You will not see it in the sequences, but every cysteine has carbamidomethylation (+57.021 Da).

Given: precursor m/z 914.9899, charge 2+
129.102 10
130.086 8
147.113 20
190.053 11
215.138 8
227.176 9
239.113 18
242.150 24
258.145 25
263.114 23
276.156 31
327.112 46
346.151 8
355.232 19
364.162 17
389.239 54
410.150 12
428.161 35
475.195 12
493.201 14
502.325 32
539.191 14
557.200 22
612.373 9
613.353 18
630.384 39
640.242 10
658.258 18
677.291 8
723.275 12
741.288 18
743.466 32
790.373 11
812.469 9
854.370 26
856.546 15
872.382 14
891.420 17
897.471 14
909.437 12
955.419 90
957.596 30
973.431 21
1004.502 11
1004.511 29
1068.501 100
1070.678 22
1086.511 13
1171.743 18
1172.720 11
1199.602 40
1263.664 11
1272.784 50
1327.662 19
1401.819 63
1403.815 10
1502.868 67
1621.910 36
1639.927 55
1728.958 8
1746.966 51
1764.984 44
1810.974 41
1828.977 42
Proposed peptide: (ac)-M(ox)HTETTLTLIQILEK
Confidence: 0.98
Other candidates: nothing close
Modified residues: acetylation on the N-terminus and oxidation on M1 | Intensity explained: 82% | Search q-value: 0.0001 | Measured neutral mass: 1827.965 Da
Peak annotations:
- 129.10: y1-H2O
- 130.09: y1-NH3
- 147.11: y1
- 190.05: b1
- 215.14: internal TL
- 227.18: internal LI
- 239.11: internal HT
- 242.15: internal IQ
- 258.15: y2-H2O
- 263.11: b2-CH4SO
- 276.16: y2
- 327.11: b2
- 355.23: internal LIQ
- 364.16: b3-CH4SO
- 389.24: y3
- 410.15: b3-H2O
- 428.16: b3
- 493.20: b4-CH4SO
- 502.33: y4
- 539.19: b4-H2O
- 557.20: b4
- 612.37: y5-H2O
- 613.35: y5-NH3
- 630.38: y5
- 640.24: b5-H2O
- 658.26: b5
- 741.29: b6-H2O
- 743.47: y6
- 854.37: b7-H2O
- 856.55: y7
- 872.38: b7
- 909.44: b8-CH4SO
- 955.42: b8-H2O
- 957.60: y8
- 973.43: b8
- 1068.50: b9-H2O
- 1070.68: y9
- 1086.51: b9
- 1171.74: y10
- 1199.60: b10
- 1263.66: b11-CH4SO
- 1272.78: y11
- 1327.66: b11
- 1401.82: y12
- 1502.87: y13
- 1621.91: y14-H2O
- 1639.93: y14
- 1828.98: prec

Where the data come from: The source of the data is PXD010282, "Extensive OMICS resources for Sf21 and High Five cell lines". Species in the dataset: Spodoptera frugiperda and Trichoplusia ni. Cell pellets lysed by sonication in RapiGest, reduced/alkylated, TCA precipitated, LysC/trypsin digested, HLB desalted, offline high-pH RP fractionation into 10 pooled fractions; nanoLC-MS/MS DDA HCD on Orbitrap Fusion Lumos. The sample: strain: High Five; material: cells; extract: tryptic peptides, high pH reversed-phase prefractionated; method: MaxQuant Andromeda peak list, HCD FTMS. The sample was digested using trypsin. Note that fragments of known charge are reported as if singly charged.